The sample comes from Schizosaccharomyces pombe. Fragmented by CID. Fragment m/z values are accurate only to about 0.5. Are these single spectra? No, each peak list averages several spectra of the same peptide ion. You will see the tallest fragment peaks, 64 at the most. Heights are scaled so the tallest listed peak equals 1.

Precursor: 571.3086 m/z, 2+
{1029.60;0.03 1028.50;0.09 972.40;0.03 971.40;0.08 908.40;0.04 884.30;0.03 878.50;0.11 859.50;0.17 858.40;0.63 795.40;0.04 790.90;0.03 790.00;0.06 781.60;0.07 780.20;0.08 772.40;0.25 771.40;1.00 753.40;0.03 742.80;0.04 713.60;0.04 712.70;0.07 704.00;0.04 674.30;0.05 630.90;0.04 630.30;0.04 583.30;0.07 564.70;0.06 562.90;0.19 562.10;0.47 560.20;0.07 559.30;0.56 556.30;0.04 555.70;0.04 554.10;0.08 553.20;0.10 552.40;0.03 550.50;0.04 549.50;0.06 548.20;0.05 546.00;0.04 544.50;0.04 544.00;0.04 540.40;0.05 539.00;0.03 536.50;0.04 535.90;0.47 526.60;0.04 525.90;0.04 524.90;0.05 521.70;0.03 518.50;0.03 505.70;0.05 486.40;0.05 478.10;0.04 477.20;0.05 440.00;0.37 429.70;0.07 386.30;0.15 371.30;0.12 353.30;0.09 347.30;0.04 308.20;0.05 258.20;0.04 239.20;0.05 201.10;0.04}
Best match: IGISPDPDLSK
Certainty: near certain
Next best: -
Elemental formula: C50H84N12O18
Calculated mass: 1140.6027 Da
Matched intensity: 58%
Protein: Spindle pole body protein pcp1 (pcp1, Q92351)
Species: Schizosaccharomyces pombe
Identified fragments:
{1029.60;0.03(y10 13C) 1028.50;0.09(y10) 972.40;0.03(y9 13C) 971.40;0.08(y9) 908.40;0.04(b9) 884.30;0.03(n/a) 878.50;0.11(n/a) 859.50;0.17(y8 13C) 858.40;0.63(y8) 795.40;0.04(b8) 790.90;0.03(n/a) 790.00;0.06(n/a) 781.60;0.07(n/a) 780.20;0.08(n/a) 772.40;0.25(y7 13C) 771.40;1.00(y7) 753.40;0.03(y7-H2O) 742.80;0.04(n/a) 713.60;0.04(n/a) 712.70;0.07(n/a) 704.00;0.04(n/a) 674.30;0.05(y6) 630.90;0.04(n/a) 630.30;0.04(n/a) 583.30;0.07(b6) 564.70;0.06(n/a) 562.90;0.19(n/a) 562.10;0.47(precursor-H2O²⁺) 560.20;0.07(y5 13C) 559.30;0.56(y5) 556.30;0.04(n/a) 555.70;0.04(n/a) 554.10;0.08(n/a) 553.20;0.10(n/a) 552.40;0.03(n/a) 550.50;0.04(n/a) 549.50;0.06(n/a) 548.20;0.05(n/a) 546.00;0.04(n/a) 544.50;0.04(n/a) 544.00;0.04(n/a) 540.40;0.05(n/a) 539.00;0.03(n/a) 536.50;0.04(n/a) 535.90;0.47(n/a) 526.60;0.04(n/a) 525.90;0.04(n/a) 524.90;0.05(n/a) 521.70;0.03(n/a) 518.50;0.03(n/a) 505.70;0.05(n/a) 486.40;0.05(n/a) 478.10;0.04(n/a) 477.20;0.05(n/a) 440.00;0.37(n/a) 429.70;0.07(y8²⁺) 386.30;0.15(y7²⁺) 371.30;0.12(b4) 353.30;0.09(b4-H2O) 347.30;0.04(y3) 308.20;0.05(n/a) 258.20;0.04(n/a) 239.20;0.05(n/a) 201.10;0.04(n/a)}